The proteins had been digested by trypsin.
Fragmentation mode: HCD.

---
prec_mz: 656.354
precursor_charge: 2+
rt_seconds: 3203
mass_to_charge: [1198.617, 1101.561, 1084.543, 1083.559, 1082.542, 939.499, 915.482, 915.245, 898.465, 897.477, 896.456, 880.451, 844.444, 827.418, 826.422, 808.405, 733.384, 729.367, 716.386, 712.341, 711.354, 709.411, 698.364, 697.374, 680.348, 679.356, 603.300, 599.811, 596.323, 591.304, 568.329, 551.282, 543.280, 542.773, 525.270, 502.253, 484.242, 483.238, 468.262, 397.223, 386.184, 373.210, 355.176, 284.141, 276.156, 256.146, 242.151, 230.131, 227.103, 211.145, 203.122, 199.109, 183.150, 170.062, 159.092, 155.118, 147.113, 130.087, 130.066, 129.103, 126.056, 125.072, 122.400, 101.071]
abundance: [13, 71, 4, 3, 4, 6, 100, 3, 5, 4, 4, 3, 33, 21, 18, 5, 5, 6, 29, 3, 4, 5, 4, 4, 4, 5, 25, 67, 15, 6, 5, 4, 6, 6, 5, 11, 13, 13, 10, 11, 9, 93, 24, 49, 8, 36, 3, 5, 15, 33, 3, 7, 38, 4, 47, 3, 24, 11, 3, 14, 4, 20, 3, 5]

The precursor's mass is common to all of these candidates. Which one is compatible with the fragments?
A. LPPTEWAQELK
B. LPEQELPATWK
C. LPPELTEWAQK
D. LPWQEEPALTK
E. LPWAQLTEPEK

Option: E; peptide: LPWAQLTEPEK.

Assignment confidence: almost certain
Assignments: [(101.071, "Imm-Q"), (129.103, "y1-H2O+"), (130.087, "y1-NH3+"), (147.113, "y1+"), (159.092, "Imm-W"), (183.150, "a2+"), (199.109, "int EP-CO"), (211.145, "b2+"), (227.103, "int EP"), (242.151, "int QL"), (256.146, "int PW-CO"), (276.156, "y2+"), (284.141, "int PW"), (355.176, "int PWA"), (373.210, "y3+"), (386.184, "int WAQ"), (397.223, "b3+"), (468.262, "b4+"), (483.238, "int PWAQ"), (484.242, "y4-H2O+"), (502.253, "y4+"), (542.773, "y9-NH3++"), (551.282, "y9++"), (568.329, "a5+"), (596.323, "b5+"), (599.811, "y10++"), (603.300, "y5+"), (697.374, "int PWAQLT"), (709.411, "b6+"), (716.386, "y6+"), (827.418, "y7-NH3+"), (844.444, "y7+"), (897.477, "y8-H2O+"), (915.482, "y8+"), (939.499, "b8+"), (1083.559, "y9-H2O+"), (1084.543, "y9-NH3+"), (1101.561, "y9+"), (1198.617, "y10+")]